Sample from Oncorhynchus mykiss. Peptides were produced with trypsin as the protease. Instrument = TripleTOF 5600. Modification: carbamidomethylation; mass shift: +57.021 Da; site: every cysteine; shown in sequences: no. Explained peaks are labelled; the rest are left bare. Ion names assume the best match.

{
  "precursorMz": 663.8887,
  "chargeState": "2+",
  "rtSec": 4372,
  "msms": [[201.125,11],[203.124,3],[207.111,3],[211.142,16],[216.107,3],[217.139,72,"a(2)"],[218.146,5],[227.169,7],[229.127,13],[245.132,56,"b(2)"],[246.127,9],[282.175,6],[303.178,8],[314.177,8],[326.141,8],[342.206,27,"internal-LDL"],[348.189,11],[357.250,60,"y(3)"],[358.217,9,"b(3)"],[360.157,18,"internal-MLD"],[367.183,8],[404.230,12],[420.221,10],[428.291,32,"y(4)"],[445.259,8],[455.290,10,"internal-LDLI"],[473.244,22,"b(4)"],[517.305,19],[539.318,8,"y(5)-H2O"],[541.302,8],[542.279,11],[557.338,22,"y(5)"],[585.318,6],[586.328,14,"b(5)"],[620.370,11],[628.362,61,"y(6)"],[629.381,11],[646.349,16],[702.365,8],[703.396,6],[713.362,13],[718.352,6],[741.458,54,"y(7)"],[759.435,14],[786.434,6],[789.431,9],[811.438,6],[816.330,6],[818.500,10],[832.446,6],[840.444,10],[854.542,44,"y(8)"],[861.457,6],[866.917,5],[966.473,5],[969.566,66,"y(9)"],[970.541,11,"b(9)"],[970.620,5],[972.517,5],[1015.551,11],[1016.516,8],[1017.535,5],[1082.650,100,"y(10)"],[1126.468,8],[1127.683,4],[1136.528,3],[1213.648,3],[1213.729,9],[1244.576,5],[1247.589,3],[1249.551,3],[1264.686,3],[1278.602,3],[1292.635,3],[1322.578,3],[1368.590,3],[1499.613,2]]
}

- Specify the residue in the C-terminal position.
  That is lysine (K).

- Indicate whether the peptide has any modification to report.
  None to report.

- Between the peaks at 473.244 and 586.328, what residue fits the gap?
  The distance between the peaks is 113.084, which fits the residue mass of leucine or isoleucine (L/I), 113.084.

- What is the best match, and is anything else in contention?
  IMLDLIAEAPIK
Estimated probability: 99%
Not ruled out: n/a